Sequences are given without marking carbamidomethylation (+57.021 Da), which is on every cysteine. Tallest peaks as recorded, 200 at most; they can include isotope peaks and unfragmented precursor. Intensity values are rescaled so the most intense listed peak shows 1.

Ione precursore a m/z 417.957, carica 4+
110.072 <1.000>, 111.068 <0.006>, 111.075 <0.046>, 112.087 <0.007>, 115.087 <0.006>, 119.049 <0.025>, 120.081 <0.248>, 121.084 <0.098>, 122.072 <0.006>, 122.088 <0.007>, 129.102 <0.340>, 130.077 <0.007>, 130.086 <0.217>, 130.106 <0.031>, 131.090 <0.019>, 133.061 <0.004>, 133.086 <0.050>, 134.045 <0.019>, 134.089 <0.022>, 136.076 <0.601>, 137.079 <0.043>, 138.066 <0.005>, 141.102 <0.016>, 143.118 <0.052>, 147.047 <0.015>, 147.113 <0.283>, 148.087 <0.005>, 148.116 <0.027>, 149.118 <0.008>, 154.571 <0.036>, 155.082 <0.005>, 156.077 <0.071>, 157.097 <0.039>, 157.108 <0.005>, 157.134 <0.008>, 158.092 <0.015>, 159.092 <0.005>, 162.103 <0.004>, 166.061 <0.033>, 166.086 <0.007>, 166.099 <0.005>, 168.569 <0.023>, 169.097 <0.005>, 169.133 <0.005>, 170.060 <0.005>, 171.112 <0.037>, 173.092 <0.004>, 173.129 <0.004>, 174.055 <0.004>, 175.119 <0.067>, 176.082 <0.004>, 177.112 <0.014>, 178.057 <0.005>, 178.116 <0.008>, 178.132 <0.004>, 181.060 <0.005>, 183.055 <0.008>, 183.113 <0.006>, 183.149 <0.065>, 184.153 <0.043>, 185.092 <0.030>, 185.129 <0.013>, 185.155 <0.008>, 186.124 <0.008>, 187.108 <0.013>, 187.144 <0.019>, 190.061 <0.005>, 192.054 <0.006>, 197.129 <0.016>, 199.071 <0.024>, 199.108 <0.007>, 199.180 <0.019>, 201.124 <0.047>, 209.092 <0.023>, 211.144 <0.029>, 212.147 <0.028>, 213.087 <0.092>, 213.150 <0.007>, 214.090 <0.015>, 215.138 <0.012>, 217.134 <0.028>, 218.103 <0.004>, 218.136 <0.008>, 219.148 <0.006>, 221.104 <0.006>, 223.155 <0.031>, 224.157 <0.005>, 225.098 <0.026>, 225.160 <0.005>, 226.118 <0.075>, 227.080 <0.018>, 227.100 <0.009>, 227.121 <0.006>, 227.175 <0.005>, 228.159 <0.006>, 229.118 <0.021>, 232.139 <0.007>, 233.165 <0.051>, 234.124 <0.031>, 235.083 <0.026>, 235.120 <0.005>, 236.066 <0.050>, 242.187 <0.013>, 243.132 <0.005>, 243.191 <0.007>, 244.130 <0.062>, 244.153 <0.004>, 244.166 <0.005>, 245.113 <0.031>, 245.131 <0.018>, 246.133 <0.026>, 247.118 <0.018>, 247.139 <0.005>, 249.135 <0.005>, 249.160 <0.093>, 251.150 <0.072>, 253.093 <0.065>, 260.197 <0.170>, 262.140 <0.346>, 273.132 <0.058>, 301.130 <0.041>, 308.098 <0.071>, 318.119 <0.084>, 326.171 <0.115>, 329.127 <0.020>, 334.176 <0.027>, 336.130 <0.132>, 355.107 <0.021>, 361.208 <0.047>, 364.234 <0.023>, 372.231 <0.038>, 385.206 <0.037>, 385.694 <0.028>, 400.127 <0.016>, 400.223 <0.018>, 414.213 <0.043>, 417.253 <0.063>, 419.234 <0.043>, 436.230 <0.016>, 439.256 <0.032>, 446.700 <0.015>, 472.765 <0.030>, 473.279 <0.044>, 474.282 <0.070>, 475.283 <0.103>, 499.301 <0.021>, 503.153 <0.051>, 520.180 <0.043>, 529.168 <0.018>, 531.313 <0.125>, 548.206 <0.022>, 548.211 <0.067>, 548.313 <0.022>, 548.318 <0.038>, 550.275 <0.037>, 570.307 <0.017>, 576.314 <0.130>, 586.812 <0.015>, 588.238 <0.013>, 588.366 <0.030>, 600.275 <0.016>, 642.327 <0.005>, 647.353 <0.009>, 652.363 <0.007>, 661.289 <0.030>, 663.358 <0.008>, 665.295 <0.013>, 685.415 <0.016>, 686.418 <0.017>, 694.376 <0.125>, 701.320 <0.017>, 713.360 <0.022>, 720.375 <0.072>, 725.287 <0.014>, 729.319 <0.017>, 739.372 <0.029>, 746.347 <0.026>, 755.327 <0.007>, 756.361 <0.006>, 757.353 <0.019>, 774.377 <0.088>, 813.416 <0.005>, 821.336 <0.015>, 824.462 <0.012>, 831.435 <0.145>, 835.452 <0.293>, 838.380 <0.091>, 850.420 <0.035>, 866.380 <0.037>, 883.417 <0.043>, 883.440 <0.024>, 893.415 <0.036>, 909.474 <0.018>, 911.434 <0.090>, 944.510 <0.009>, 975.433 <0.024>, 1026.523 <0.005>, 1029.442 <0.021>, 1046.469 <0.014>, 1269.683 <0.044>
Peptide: M(+15.99)DHPDILHYIGVDK
Probability: 99%
Modifications: oxidation on M1
Molecular formula: C74H113N19O23S
Theoretical neutral mass: 1667.7977 Da
Share of listed intensity explained: 58%
Bonds covered: 8 of 13
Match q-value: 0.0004
Stretches of unproven order: M1-H3, P4-I6, I10-G11
Annotation: 110.072 Imm-H, 111.075 Imm-H 13C, 129.102 y1-H2O, 130.086 y1-NH3, 130.106 y1-H2O 13C, 131.090 y1-NH3 13C, 136.076 Imm-Y, 137.079 Imm-Y 13C, 143.118 int IG-CO, 147.113 y1, 148.116 y1 13C, 149.118 y1 13C2, 157.097 int GV, 171.112 int IG, 185.092 int PD-CO, 199.071 b2-CH4SO, 199.180 int IL-CO, 201.124 int DI-CO, 213.087 int PD, 214.090 int PD 13C, 223.155 int LH-CO, 224.157 int LH-CO 13C, 225.098 int DH-CO, 227.175 int IL, 229.118 int DI, 235.120 int HP, 244.130 y2-H2O, 245.113 y2-NH3, 251.150 int LH, 253.093 int DH, 262.140 y2, 301.130 int HY, 326.171 int PDI, 334.176 int YIG, 336.130 b3-CH4SO, 361.208 y3, 364.234 int ILH, 385.206 int IGVD, 400.127 b3, 400.223 y4-H2O, 414.213 int LHY, 439.256 int PDIL, 472.765 y8^2+, 531.313 y5, 548.211 b5-CH4SO, 576.314 int PDILH, 661.289 b6-CH4SO, 694.376 y6, 725.287 b6, 739.372 int PDILHY, 774.377 b7-CH4SO, 831.435 y7, 838.380 b7, 911.434 b8-CH4SO, 975.433 b8, 1269.683 y11

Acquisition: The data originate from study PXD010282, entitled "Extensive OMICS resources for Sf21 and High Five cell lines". Species in the dataset: Spodoptera frugiperda and Trichoplusia ni. The sample: strain: Sf21; material: cells; extract: tryptic peptides, high pH reversed-phase prefractionated; method: MaxQuant Andromeda peak list, HCD FTMS. Cleavage enzyme: trypsin. These are deconvoluted peaks, so an ion of higher charge, the precursor included, can appear at its 1+ m/z.